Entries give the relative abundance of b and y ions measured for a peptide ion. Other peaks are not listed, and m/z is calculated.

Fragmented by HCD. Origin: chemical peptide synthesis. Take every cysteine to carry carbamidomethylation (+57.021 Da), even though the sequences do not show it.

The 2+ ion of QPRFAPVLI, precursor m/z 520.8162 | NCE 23
Peak: 132.102 / 21 [y1]
Peak: 245.186 / 46 [y2]
Peak: 349.193 / 12 [b6 2+]
Peak: 398.727 / 25 [b7 2+]
Peak: 441.307 / 2 [y4]
Peak: 455.269 / 40 [b8 2+]
Peak: 600.325 / 10 [b5]
Peak: 796.446 / 100 [b7]
Peak: 909.531 / 41 [b8]

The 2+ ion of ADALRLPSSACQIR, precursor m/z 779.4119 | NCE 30
Peak: 175.119 / 9 [y1]
Peak: 187.071 / 1 [b2]
Peak: 258.108 / 4 [b3]
Peak: 288.203 / 1 [y2]
Peak: 369.219 / 2 [b7 2+]
Peak: 371.193 / 1 [b4]
Peak: 416.262 / 1 [y3]
Peak: 459.727 / 1 [y8 2+]
Peak: 491.769 / 1 [b10 2+]
Peak: 516.269 / 1 [y9 2+]
Peak: 527.294 / 5 [b5]
Peak: 571.785 / 1 [b11 2+]
Peak: 576.292 / 1 [y4]
Peak: 594.319 / 1 [y10 2+]
Peak: 635.814 / 1 [b12 2+]
Peak: 640.378 / 3 [b6]
Peak: 647.329 / 1 [y5]
Peak: 650.861 / 1 [y11 2+]
Peak: 686.380 / 100 [y12 2+]
Peak: 692.356 / 1 [b13 2+]
Peak: 743.893 / 1 [y13 2+]
Peak: 821.393 / 1 [y7]
Peak: 824.462 / 1 [b8]
Peak: 911.495 / 1 [b9]
Peak: 918.446 / 16 [y8]
Peak: 982.532 / 2 [b10]
Peak: 1031.530 / 7 [y9]
Peak: 1142.562 / 1 [b11]
Peak: 1270.621 / 2 [b12]
Peak: 1383.705 / 2 [b13]

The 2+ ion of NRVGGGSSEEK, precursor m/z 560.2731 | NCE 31
Peak: 147.113 / 64 [y1]
Peak: 271.146 / 10 [b6 2+]
Peak: 271.151 / 10 [b2]
Peak: 276.155 / 44 [y2]
Peak: 492.230 / 5 [y4]
Peak: 541.284 / 4 [b6]
Peak: 628.316 / 13 [b7]
Peak: 715.348 / 26 [b8]
Peak: 750.326 / 14 [y8]
Peak: 844.391 / 100 [b9]
Peak: 849.395 / 18 [y9]
Peak: 973.433 / 74 [b10]

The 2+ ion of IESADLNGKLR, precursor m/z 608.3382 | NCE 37
Peak: 175.119 / 35 [y1]
Peak: 243.134 / 39 [b2]
Peak: 288.203 / 6 [y2]
Peak: 294.185 / 3 [y5 2+]
Peak: 330.166 / 8 [b3]
Peak: 350.727 / 4 [y6 2+]
Peak: 408.240 / 7 [y7 2+]
Peak: 443.759 / 5 [y8 2+]
Peak: 473.319 / 20 [y4]
Peak: 487.275 / 6 [y9 2+]
Peak: 551.796 / 5 [y10 2+]
Peak: 587.362 / 30 [y5]
Peak: 700.446 / 49 [y6]
Peak: 815.473 / 36 [y7]
Peak: 886.510 / 19 [y8]
Peak: 973.543 / 100 [y9]
Peak: 1102.585 / 25 [y10]

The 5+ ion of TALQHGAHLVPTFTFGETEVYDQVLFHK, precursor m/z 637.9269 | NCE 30
Peak: 147.113 / 37 [y1]
Peak: 173.092 / 16 [b2]
Peak: 215.136 / 6 [y5 3+]
Peak: 284.172 / 30 [y2]
Peak: 408.709 / 21 [b8 2+]
Peak: 431.240 / 31 [y3]
Peak: 465.251 / 40 [b9 2+]
Peak: 514.785 / 71 [b10 2+]
Peak: 525.274 / 17 [y8 2+]
Peak: 544.324 / 34 [y4]
Peak: 551.294 / 6 [b5]
Peak: 574.809 / 7 [y9 2+]
Peak: 613.836 / 36 [b12 2+]
Peak: 639.330 / 18 [y10 2+]
Peak: 643.393 / 7 [y5]
Peak: 679.352 / 15 [b7]
Peak: 687.370 / 8 [b13 2+]
Peak: 689.854 / 17 [y11 2+]
Peak: 737.894 / 7 [b14 2+]
Peak: 771.451 / 15 [y6]
Peak: 782.886 / 51 [y13 2+]
Peak: 816.411 / 23 [b8]
Peak: 836.425 / 7 [y21 3+]
Peak: 856.420 / 22 [y14 2+]
Peak: 886.478 / 27 [y7]
Peak: 906.944 / 8 [y15 2+]
Peak: 929.495 / 20 [b9]
Peak: 1028.564 / 100 [b10]
Peak: 1049.542 / 64 [y8]
Peak: 1148.610 / 21 [y9]

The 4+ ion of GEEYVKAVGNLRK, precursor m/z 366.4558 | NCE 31
Peak: 147.113 / 26 [y1]
Peak: 187.071 / 26 [b2]
Peak: 208.653 / 3 [y3 2+]
Peak: 253.161 / 4 [y7 3+]
Peak: 265.674 / 3 [y4 2+]
Peak: 294.185 / 25 [y5 2+]
Peak: 295.859 / 6 [y8 3+]
Peak: 303.214 / 10 [y2]
Peak: 316.114 / 4 [b3]
Peak: 328.882 / 9 [y9 3+]
Peak: 343.719 / 19 [y6 2+]
Peak: 379.238 / 39 [y7 2+]
Peak: 383.236 / 13 [y10 3+]
Peak: 416.298 / 27 [y3]
Peak: 443.285 / 61 [y8 2+]
Peak: 492.819 / 25 [y9 2+]
Peak: 530.341 / 21 [y4]
Peak: 587.362 / 100 [y5]
Peak: 686.431 / 26 [y6]
Peak: 757.468 / 48 [y7]
Peak: 885.563 / 4 [y8]

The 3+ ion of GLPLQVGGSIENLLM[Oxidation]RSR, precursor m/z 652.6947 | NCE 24
Peak: 171.113 / 10 [b2]
Peak: 175.119 / 1 [y1]
Peak: 268.166 / 8 [b3]
Peak: 381.250 / 5 [b4]
Peak: 453.253 / 1 [y7 2+]
Peak: 509.308 / 6 [b5]
Peak: 608.377 / 8 [b6]
Peak: 617.832 / 1 [y10 2+]
Peak: 646.343 / 10 [y11 2+]
Peak: 674.854 / 58 [y12 2+]
Peak: 722.420 / 2 [b8]
Peak: 724.388 / 48 [y13 2+]
Peak: 788.417 / 68 [y14 2+]
Peak: 844.959 / 23 [y15 2+]
Peak: 893.486 / 100 [y16 2+]

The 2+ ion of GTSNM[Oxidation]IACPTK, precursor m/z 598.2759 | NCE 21
Peak: 147.113 / 19 [y1]
Peak: 159.076 / 14 [b2]
Peak: 248.160 / 6 [y2]
Peak: 345.213 / 100 [y3]
Peak: 360.151 / 9 [b4]
Peak: 418.704 / 11 [y7 2+]
Peak: 475.725 / 27 [y8 2+]
Peak: 505.244 / 86 [y4]
Peak: 507.187 / 18 [b5]
Peak: 519.241 / 98 [y9 2+]
Peak: 569.765 / 13 [y10 2+]
Peak: 576.281 / 91 [y5]
Peak: 620.271 / 18 [b6]
Peak: 689.365 / 51 [y6]
Peak: 691.308 / 24 [b7]
Peak: 836.400 / 30 [y7]
Peak: 851.339 / 39 [b8]
Peak: 948.391 / 3 [b9]
Peak: 950.443 / 17 [y8]
Peak: 1037.475 / 27 [y9]
Peak: 1049.439 / 8 [b10]